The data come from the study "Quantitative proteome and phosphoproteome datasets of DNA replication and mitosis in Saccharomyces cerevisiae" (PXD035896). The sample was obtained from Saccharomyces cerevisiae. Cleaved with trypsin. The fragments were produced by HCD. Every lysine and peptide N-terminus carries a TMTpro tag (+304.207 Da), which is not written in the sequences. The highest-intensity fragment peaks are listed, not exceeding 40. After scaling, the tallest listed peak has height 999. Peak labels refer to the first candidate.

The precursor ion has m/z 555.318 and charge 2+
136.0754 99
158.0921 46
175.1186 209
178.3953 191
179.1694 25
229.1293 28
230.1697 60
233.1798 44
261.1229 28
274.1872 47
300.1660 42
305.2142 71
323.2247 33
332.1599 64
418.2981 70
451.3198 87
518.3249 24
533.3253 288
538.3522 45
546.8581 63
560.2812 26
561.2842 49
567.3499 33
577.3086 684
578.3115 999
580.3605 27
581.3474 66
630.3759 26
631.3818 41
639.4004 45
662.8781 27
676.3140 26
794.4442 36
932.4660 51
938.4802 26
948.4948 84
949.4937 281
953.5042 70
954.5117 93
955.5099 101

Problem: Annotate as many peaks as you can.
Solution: 175.1186 (y1 +R) | 577.3086 (y5) | 418.2981 (b1 +I) | 533.3253 (b2 +D) | 630.3759 (b3 +P) | 158.0921 (y1-NH3) | 229.1293 (y2-NH3) | 300.1660 (y3-NH3) | 560.2812 (y5-NH3) | 332.1599 (internal-PYA) | 136.0754 (imm(Y)) | 305.2142 (cleaved tag)

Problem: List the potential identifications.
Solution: IDPYAAR (prob. 85%)